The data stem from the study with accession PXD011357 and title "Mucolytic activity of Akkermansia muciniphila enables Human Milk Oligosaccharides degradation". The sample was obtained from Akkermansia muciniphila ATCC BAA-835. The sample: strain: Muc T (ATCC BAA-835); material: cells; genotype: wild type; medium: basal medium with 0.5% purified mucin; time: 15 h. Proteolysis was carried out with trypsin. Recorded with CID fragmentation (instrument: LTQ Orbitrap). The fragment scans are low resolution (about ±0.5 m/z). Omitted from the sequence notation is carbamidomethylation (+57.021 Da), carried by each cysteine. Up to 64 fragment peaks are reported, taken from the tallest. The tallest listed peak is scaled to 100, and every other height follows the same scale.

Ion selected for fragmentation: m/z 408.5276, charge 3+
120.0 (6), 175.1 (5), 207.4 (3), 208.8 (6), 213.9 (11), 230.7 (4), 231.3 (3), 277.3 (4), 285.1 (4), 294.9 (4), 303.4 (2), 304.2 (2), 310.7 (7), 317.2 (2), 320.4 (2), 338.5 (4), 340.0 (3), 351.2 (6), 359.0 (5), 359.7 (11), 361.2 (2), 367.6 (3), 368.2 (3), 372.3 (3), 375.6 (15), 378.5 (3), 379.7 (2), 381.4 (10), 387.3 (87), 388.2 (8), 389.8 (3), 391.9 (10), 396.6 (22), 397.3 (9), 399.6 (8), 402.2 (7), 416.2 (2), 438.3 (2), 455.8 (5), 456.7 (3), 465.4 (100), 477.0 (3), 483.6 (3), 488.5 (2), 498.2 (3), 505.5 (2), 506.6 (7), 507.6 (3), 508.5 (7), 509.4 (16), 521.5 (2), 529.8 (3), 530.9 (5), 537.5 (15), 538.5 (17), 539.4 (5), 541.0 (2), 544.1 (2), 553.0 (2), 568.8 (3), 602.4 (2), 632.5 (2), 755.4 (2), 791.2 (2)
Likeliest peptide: FM[Oxidation]HCSELKR, confident, 99%
Modifications: oxidation on M2
Chemical formula: C51H82N16O15S2
Bonds covered: 6 of 8
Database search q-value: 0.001
Precursor neutral mass: 1222.561 Da
Residues whose order the peaks leave open: S5-E6, L7-K8
Peak assignments: 175.1 is y1, 416.2 is y3, 632.5 is y5, 396.6 is y6^2, 465.4 is y7^2, 538.5 is y8^2, 359.7 is y8^3